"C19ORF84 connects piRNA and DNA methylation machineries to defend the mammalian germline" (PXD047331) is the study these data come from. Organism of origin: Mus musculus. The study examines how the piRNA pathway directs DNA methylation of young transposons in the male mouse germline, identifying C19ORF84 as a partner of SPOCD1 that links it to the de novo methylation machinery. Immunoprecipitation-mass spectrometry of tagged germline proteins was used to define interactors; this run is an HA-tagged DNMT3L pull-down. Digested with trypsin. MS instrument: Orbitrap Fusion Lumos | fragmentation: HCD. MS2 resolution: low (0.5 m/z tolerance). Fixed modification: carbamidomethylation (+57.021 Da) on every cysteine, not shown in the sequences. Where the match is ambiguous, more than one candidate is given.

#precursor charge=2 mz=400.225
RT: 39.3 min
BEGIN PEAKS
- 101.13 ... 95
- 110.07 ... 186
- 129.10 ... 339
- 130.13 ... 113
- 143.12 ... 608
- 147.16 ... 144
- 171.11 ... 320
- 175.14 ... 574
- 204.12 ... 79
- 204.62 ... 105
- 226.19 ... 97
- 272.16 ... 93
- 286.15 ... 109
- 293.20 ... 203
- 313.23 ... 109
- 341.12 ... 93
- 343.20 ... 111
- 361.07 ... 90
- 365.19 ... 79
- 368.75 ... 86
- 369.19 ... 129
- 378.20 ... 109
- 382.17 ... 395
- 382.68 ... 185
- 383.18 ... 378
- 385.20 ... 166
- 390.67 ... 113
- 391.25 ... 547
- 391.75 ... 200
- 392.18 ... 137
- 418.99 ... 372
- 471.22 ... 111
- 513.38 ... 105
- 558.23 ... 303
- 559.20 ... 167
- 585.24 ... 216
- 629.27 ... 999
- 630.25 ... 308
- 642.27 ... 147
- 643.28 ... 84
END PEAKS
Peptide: AVASQAPR
How sure: 0.99
Calculated mass: 798.4348 Da
Intensity explained: 46%
Bonds covered: 7 of 7
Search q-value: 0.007
Protein's organism: Mus musculus
Neutral mass: 798.435 Da
Order not fixed by the main ion series: none
Fragment ions: a(2) 143.12, b(2) 171.11, y(1) 175.14, y(2) 272.16, y(3) 343.20, y(7)^2 365.19, precursor-H2O^2 391.25, y(4) 471.22, y(5) 558.23, y(6) 629.27, y(6) isotope 630.25